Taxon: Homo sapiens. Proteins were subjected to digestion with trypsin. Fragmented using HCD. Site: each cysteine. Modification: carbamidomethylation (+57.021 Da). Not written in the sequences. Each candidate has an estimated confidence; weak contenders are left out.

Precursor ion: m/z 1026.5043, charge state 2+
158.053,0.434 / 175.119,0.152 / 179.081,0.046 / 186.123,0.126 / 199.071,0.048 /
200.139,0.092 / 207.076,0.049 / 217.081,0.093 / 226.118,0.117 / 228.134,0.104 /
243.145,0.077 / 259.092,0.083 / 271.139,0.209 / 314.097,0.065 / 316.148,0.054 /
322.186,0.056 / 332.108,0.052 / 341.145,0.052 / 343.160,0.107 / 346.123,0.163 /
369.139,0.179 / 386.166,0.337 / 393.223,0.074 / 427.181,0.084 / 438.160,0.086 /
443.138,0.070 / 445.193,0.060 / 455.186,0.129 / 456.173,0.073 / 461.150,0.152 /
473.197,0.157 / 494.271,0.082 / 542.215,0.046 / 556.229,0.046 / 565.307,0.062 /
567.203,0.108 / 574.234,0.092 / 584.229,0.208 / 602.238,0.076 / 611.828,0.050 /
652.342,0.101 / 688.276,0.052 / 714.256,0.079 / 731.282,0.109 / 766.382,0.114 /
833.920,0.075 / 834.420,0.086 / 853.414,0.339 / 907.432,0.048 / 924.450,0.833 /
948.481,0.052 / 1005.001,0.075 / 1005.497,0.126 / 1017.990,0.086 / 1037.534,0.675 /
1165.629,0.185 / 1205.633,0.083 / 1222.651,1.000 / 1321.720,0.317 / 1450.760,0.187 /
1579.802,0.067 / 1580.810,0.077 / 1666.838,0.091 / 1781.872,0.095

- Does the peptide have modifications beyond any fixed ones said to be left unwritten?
  Reportable modification: yes; carbamylation on the N-terminus.

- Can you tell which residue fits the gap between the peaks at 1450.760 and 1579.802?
  Difference 129.042, in line with glutamate (E) (residue mass 129.043).

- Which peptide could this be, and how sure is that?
  [Carbamyl]-NIDSEEVGKIASNSATAFR (prob. 99%)

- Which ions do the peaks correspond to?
  158.05: b1 | 175.12: y1 | 186.12: GK internal | 199.07: SE-H2O internal | 217.08: SE internal | 243.15: a2 | 259.09: EE internal | 271.14: b2 | 314.10: DSE-H2O internal | 316.15: IDS internal | 322.19: y2 | 332.11: DSE internal | 346.12: SEE internal | 369.14: b3-NH3 | 386.17: b3 | 393.22: y3 | 445.19: IDSE internal | 455.19: b4-H2O | 456.17: b4-NH3 | 461.15: DSEE internal | 473.20: b4 | 494.27: y4 | 565.31: y5 | 584.23: b5-H2O | 602.24: b5 | 611.83: y12^2+ | 652.34: y6 | 714.26: b6-NH3 | 731.28: b6 | 766.38: y7 | 833.92: y16^2+ | 834.42: y16^2+ 13C | 853.41: y8 | 907.43: y9-NH3 | 924.45: y9 | 1017.99: prec-NH3^2+ | 1037.53: y10 | 1165.63: y11 | 1205.63: y12-NH3 | 1222.65: y12 | 1321.72: y13 | 1450.76: y14 | 1579.80: y15 | 1580.81: y15 13C | 1666.84: y16 | 1781.87: y17

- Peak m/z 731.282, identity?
  The ion at m/z 731.282 is b6, corresponding to the first 6 residues (NIDSEE), charge 1+.

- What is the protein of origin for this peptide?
  Collagen alpha-3(VI) chain (COL6A3, P12111), residues 1780 to 1798.

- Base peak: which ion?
  That peak, m/z 1222.651, is y12: the last 12 residues (GKIASNSATAFR), charge 1+.

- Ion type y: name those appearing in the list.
  y1, y2, y3, y4, y5, y6, y7, y8, y9, y10, y11, y12, y13, y14, y15, y16 and y17.